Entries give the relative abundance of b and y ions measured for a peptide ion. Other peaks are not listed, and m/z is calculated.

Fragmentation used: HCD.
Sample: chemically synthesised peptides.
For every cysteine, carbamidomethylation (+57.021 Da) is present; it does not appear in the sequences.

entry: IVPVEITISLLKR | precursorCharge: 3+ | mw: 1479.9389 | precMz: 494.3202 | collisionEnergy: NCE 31
ProductMz,intensity,Ion
175.119,97,y1+
208.653,6,y3++
213.160,310,b2+
265.195,25,y4++
303.214,72,y2+
308.711,85,y5++
365.253,35,y6++
415.777,66,y7++
416.298,142,y3+
472.319,96,y8++
529.382,79,y4+
536.840,424,y9++
586.374,226,y10++
616.414,366,y5+
634.900,999,y11++
684.435,29,y12++
729.498,179,y6+
830.546,451,y7+
943.630,215,y8+
1072.672,367,y9+
1171.741,47,y10+

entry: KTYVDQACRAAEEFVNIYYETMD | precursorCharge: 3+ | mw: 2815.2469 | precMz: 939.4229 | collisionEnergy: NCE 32
ProductMz,intensity,Ion
134.045,22,y1+
230.150,32,b2+
265.085,321,y2+
366.133,149,y3+
393.213,15,b3+
492.282,31,b4+
495.176,30,y4+
607.309,82,b5+
632.809,24,b11++
658.239,23,y5+
697.330,55,b12++
735.367,17,b6+
761.851,308,b13++
806.404,20,b7+
835.386,457,b14++
884.920,411,b15++
941.941,999,b16++
998.483,547,b17++
1080.015,230,b18++
1161.547,64,b19++
1264.610,19,b11+
1276.592,27,b21++

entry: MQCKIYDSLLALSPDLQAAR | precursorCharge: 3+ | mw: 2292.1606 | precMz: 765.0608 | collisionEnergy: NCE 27
ProductMz,intensity,Ion
175.119,33,y1+
260.106,58,b2+
317.193,19,y3+
385.711,269,y7++
420.137,36,b3+
429.227,126,y8++
445.252,29,y4+
513.723,74,b8++
548.232,43,b4+
558.336,98,y5+
570.265,262,b9++
626.807,265,b10++
661.316,62,b5+
662.325,259,b11++
673.363,45,y6+
718.867,46,b12++
762.383,88,b13++
770.416,999,y7+
824.379,44,b6+
857.448,768,y8+
939.406,21,b7+
970.532,362,y9+
1026.438,82,b8+
1041.569,279,y10+
1139.522,149,b9+
1154.653,59,y11+
1252.606,39,b10+
1323.644,83,b11+

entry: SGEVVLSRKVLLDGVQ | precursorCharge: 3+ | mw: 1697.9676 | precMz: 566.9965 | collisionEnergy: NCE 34
ProductMz,intensity,Ion
145.061,191,b2+
147.076,999,y1+
246.145,32,y2+
274.103,578,b3+
303.166,12,y3+
373.172,294,b4+
418.193,8,y4+
472.240,116,b5+
478.780,6,b9++
514.317,25,y9++
528.314,44,b10++
531.277,7,y5+
584.856,33,b11++
585.324,31,b6+
641.398,22,b12++
644.361,9,y6+
663.909,37,y12++
672.356,8,b7+
698.912,29,b13++
713.443,44,y13++
727.422,48,b14++
776.956,13,b15++
777.964,19,y14++
806.475,15,y15++
828.457,33,b8+
956.552,35,b9+
1027.626,16,y9+
1055.621,28,b10+
1114.658,5,y10+
1168.705,17,b11+
1281.789,13,b12+
1396.816,10,b13+
1453.837,9,b14+

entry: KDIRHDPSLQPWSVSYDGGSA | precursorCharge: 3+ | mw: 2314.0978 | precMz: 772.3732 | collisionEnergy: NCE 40
ProductMz,intensity,Ion
177.087,808,y2+
234.108,67,y3+
244.129,98,b2+
357.213,41,b3+
383.204,227,b6++
406.157,52,y5+
431.730,67,b7++
475.246,260,b8++
513.314,119,b4+
531.788,270,b9++
595.817,680,b10++
644.344,148,b11++
650.373,62,b5+
737.383,134,b12++
765.400,999,b6+
780.900,111,b13++
830.434,50,b14++
949.485,134,b8+
1062.569,203,b9+
1190.628,294,b10+

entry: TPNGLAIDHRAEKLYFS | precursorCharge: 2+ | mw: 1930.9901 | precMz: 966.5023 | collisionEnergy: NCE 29
ProductMz,intensity,Ion
199.108,132,b2+
253.118,94,y2+
370.172,208,b4+
483.256,184,b5+
554.293,238,b6+
638.326,46,b12++
657.361,125,y5+
667.377,92,b7+
702.373,453,b13++
725.378,44,y12++
758.915,678,b14++
781.920,61,y13++
782.404,370,b8+
810.431,147,y14++
840.447,900,b15++
857.440,46,y7+
867.452,217,y15++
913.981,999,b16++
915.979,328,y16++
919.463,44,b9+
1013.541,129,y8+
1075.564,43,b10+
1146.601,43,b11+
1150.600,818,y9+
1265.627,291,y10+
1275.644,74,b12+
1378.711,164,y11+
1403.739,75,b13+
1449.749,296,y12+
1562.833,45,y13+
1619.854,52,y14+
1733.897,38,y15+

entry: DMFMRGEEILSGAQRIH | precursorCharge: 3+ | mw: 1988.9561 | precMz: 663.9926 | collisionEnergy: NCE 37
ProductMz,intensity,Ion
156.077,999,y1+
247.075,33,b2+
269.161,84,y2+
384.709,35,y7++
553.320,34,y4+
655.347,26,y12++
681.379,147,y6+
733.397,26,y13++
768.411,276,y7+
872.452,33,y15++
881.495,74,y8+
996.391,228,b8+
1109.475,82,b9+

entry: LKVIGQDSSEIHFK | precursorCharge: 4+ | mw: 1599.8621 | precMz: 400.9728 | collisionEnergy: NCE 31
ProductMz,intensity,Ion
147.113,385,y1+
216.124,81,y3++
242.186,598,b2+
272.666,162,y4++
294.181,797,y2+
341.255,563,b3+
380.703,300,y6++
424.219,317,y7++
431.240,999,y3+
454.339,165,b4+
481.733,68,y8++
511.360,67,b5+
544.324,626,y4+
673.367,495,y5+
760.399,739,y6+
847.431,239,y7+
962.458,65,y8+

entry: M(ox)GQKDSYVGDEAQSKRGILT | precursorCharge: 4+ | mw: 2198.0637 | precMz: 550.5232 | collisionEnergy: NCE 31
ProductMz,intensity,Ion
120.066,38,y1+
205.064,9,b2+
233.150,23,y2+
332.142,25,b6++
333.123,20,b3+
413.674,25,b7++
451.775,8,y8++
458.584,27,y13+++
461.218,8,b4+
463.208,5,b8++
487.293,52,y9++
551.814,103,y10++
559.356,17,y5+
576.245,21,b5+
609.328,83,y11++
622.990,12,y17+++
637.839,999,y12++
663.277,115,b6+
684.683,26,y19+++
687.373,333,y13++
768.904,31,y14++
774.483,39,y7+
812.420,18,y15++
826.340,201,b7+
869.934,9,y16++
902.542,16,y8+
973.579,10,y9+

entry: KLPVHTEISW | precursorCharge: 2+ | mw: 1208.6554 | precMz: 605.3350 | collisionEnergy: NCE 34
ProductMz,intensity,Ion
205.097,851,y1+
242.186,238,b2+
288.187,26,b5++
292.129,999,y2+
338.711,58,b6++
339.239,8,b3+
403.232,264,b7++
405.213,26,y3+
438.307,40,b4+
459.774,66,b8++
503.290,49,b9++
575.366,120,b5+
635.304,9,y5+
676.414,40,b6+
772.362,157,y6+
805.457,210,b7+
871.431,18,y7+
918.541,183,b8+
968.484,315,y8+
1005.573,118,b9+
1081.568,38,y9+